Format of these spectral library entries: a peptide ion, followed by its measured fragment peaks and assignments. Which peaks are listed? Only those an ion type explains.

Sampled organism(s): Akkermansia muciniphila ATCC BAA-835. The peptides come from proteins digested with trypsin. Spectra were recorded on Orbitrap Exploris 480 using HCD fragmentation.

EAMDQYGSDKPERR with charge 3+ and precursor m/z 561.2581
675.823 = 1000 (y11^2)
554.280 = 836 (y9^2)
741.343 = 683 (y12^2)
618.310 = 589 (y10^2)
472.749 = 587 (y8^2)
609.798 = 507 (y10-17^2)
104.053 = 437 (immonium M)
343.209 = 419 (y5^2)
173.092 = 273 (a2)
201.087 = 226 (b2)
175.119 = 211 (y1)
667.311 = 152 (y11-17^2)
101.071 = 146 (immonium Q)
314.117 = 137 (b3-18)
183.076 = 129 (b2-18)
429.142 = 124 (b4-18)
555.258 = 104 (parent-18^3)
331.220 = 96 (y2)
609.305 = 94 (y10-18^2)
102.055 = 84 (a1)
How sure: near certain, 99%

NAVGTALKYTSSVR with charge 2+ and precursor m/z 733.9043
136.076 = 1000 (immonium Y)
1182.649 = 969 (y11)
186.087 = 723 (b2)
641.363 = 498 (y12^2)
712.364 = 442 (y6)
840.460 = 405 (y7)
725.392 = 362 (parent-17^2)
285.156 = 362 (b3)
724.896 = 340 (parent-18^2)
591.827 = 299 (y11^2)
1024.582 = 298 (y9)
175.119 = 240 (y1)
158.092 = 210 (a2)
How sure: near certain, 99%

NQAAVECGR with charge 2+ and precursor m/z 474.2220
705.334 = 1000 (y7)
634.295 = 877 (y6)
175.119 = 677 (y1)
563.261 = 442 (y5)
833.392 = 365 (y8)
243.111 = 327 (b2)
464.191 = 315 (y4)
226.083 = 274 (b2-17)
417.199 = 237 (y8^2)
314.147 = 201 (b3)
335.150 = 174 (y3)
408.196 = 153 (y8-18^2)
816.374 = 90 (y8-17)
297.117 = 89 (b3-17)
447.170 = 73 (y4-17)
How sure: near certain, 99%

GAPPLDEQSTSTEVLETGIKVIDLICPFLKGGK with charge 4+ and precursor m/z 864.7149
849.465 = 1000 (y8)
746.456 = 970 (y7)
832.952 = 794 (y31^4 isotope)
833.201 = 786 (y31^4 2nd isotope)
1023.098 = 772 (y19^2 isotope)
1022.601 = 560 (y19^2)
966.054 = 556 (y18^2)
373.731 = 509 (y7^2)
425.236 = 426 (y8^2)
901.536 = 353 (y17^2)
1077.586 = 331 (y30^3)
832.702 = 273 (y31^4)
962.548 = 267 (y9)
851.012 = 189 (y16^2)
1190.660 = 178 (y11)
423.223 = 165 (PPLD internal)
129.102 = 161 (y1-18)
680.323 = 153 (b7)
102.055 = 132 (immonium E)
1303.741 = 119 (y12)
389.251 = 119 (y4)
261.155 = 116 (y3)
226.118 = 114 (b3)
649.403 = 114 (y6)
1075.631 = 109 (y10)
502.335 = 104 (y5)
957.056 = 96 (y18-18^2)
765.958 = 93 (y14^2)
101.071 = 93 (a2)
How sure: near certain, 99%

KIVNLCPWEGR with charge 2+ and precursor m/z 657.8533
1073.520 = 1000 (y9)
974.451 = 571 (y8)
747.324 = 449 (y6)
644.313 = 329 (y5)
1186.605 = 261 (y10)
860.409 = 247 (y7)
232.140 = 125 (y2)
242.186 = 92 (b2)
341.255 = 86 (b3)
175.119 = 63 (y1)
101.107 = 63 (a1)
438.271 = 60 (b4-17)
568.383 = 54 (b5)
323.244 = 54 (b3-18)
224.176 = 54 (b2-18)
214.191 = 48 (a2)
313.260 = 45 (a3)
327.202 = 42 (IVN internal)
627.286 = 41 (y5-17)
1056.497 = 40 (y9-17)
540.386 = 38 (a5)
671.391 = 38 (b6)
225.159 = 35 (b2-17)
551.358 = 34 (b5-17)
214.119 = 32 (VN internal)
1083.557 = 27 (b9)
How sure: near certain, 99%